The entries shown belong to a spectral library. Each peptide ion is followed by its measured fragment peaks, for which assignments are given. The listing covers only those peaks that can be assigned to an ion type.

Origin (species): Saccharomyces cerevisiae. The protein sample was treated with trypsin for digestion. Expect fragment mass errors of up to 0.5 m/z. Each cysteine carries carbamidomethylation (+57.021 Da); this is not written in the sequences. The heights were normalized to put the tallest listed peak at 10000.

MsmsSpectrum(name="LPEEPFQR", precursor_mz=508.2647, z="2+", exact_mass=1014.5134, mz_array=np.array([303.24, 340.24, 441.28, 450.29, 451.76, 469.27, 547.34, 659.42, 676.38, 677.39, 787.43, 805.42, 806.43, 885.45, 902.49]), intensity_array=np.array([310, 385, 354, 812, 10000, 315, 5962, 1278, 3960, 1389, 522, 5308, 2715, 377, 1838]), ann=["y2", "b3", "a4", "y3", "y7++", "b4", "y4", "y5-NH3", "y5", "y5 M+1", "y6-H2O", "y6", "y6 M+1", "y7-NH3", "y7"])
Conf.: high

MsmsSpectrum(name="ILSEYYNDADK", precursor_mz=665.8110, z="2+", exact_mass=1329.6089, mz_array=np.array([199.22, 227.22, 333.22, 425.28, 443.29, 448.24, 543.76, 544.27, 552.77, 562.29, 563.29, 600.29, 609.31, 656.84, 725.35, 726.35, 888.42, 1017.46, 1104.49, 1105.47, 1217.58]), intensity_array=np.array([2805, 3918, 1095, 2076, 2876, 1998, 3206, 747, 869, 7246, 1538, 1208, 1876, 5264, 10000, 5327, 3188, 3284, 9297, 2510, 1173]), ann=["a2", "b2", "y3", "b4-H2O", "b4", "y4", "y9-H2O++", "y5-H2O", "y9++", "y5", "y5 M+1", "y10-H2O++", "y10++", "precursor-H2O++", "y6", "y6 M+1", "y7", "y8", "y9", "y9 M+1", "y10"])
Conf.: high